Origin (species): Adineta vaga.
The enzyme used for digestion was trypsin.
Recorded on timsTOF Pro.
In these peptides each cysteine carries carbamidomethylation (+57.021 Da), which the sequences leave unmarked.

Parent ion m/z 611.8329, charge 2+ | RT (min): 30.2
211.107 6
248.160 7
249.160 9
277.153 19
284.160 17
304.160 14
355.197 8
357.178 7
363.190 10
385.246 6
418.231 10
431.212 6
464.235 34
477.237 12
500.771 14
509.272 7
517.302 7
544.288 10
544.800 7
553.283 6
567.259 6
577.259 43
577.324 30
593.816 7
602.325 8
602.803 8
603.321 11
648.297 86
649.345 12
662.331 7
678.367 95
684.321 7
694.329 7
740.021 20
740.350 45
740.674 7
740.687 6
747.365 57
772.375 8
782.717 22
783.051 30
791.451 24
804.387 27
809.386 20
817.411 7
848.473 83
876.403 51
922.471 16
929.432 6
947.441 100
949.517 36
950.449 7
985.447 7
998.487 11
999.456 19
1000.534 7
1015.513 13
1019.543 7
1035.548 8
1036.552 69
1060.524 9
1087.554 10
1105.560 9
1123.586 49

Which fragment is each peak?
y2 +TK (248.160) | y3 +D (363.190) | y4 +T (464.235) | y5 +L (577.324) | y6 +T (678.367) | y7 +I (791.451) | y8 +G (848.473) | y9 +T (949.517) | y10 +S (1036.552) | y11 +S (1123.586) | b4-18 (357.178) | parent-17^2 (603.321) | internal-GITL (385.246) | internal-TLTD (431.212)

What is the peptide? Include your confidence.
- VSSTGITLTDTK | 0.99
Probably mixed in: YLAEVATGDER [z=2] - b2 (277.153) | y2 (304.160) | b4 (477.237) | y5 (577.259) | y6 (648.297) | y7 (747.365) | y8 (876.403) | y9 (947.441) | y10 (1060.524)